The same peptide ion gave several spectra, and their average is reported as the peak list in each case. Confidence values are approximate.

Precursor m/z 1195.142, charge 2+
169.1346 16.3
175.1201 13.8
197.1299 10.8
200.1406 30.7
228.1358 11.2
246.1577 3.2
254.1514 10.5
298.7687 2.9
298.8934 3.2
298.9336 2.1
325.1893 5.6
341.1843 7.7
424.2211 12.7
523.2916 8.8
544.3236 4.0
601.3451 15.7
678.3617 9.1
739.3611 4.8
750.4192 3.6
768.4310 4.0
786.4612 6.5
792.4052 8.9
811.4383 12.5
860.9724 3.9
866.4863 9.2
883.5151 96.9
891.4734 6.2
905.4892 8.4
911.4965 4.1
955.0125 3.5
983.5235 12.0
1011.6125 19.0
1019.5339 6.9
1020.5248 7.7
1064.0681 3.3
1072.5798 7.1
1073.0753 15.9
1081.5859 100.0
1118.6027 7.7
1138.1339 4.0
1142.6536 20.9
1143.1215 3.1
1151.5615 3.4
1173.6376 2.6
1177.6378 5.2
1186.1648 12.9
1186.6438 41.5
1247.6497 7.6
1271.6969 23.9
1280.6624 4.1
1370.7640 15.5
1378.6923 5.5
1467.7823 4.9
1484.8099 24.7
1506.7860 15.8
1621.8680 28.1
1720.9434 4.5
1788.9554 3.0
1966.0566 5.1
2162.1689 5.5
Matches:
1. NIPVGSTVHNVEMKPGKGGQLAR: near certain
Mods: none; Chemical formula: C102H173N33O31S; Calculated monoisotopic mass: 2388.2696 Da; Protein: Large ribosomal subunit protein uL2 (rplB, P60422); Protein's organism: Escherichia coli
Labelled peaks: 169.13 -> internal PV-CO, 175.12 -> y(1)+, 197.13 -> internal PV, 200.14 -> a(2)+, 228.14 -> b(2)+, 246.16 -> y(2)+, 254.15 -> internal PVG, 325.19 -> b(3)+, 341.18 -> internal PVGS, 544.32 -> y(5)+, 601.35 -> y(6)+, 750.42 -> b(8)-H2O+, 768.43 -> b(8)+, 786.46 -> y(8)+, 811.44 -> y(15)++, 860.97 -> y(16)++, 866.49 -> y(9)-NH3+, 883.52 -> y(9)+, 905.49 -> b(9)+, 911.50 -> y(17)++, 955.01 -> y(18)++, 983.52 -> y(19)++, 1011.61 -> y(10)+, 1019.53 -> b(10)+, 1020.52 -> b(10)+ 13C, 1064.07 -> b(21)-NH3++, 1072.58 -> b(21)++, 1073.08 -> y(21)-NH3++, 1081.59 -> y(21)++, 1118.60 -> b(11)+, 1138.13 -> y(22)++, 1142.65 -> y(11)+, 1186.64 -> parent-NH3++, 1247.65 -> b(12)+, 1271.70 -> y(12)+, 1370.76 -> y(13)+, 1378.69 -> b(13)+, 1467.78 -> y(14)-NH3+, 1484.81 -> y(14)+, 1506.79 -> b(14)+, 1621.87 -> y(15)+, 1720.94 -> y(16)+, 1788.96 -> b(17)+, 1966.06 -> y(19)+, 2162.17 -> y(21)+

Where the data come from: Organism: Escherichia coli. Precursor fragmentation: HCD.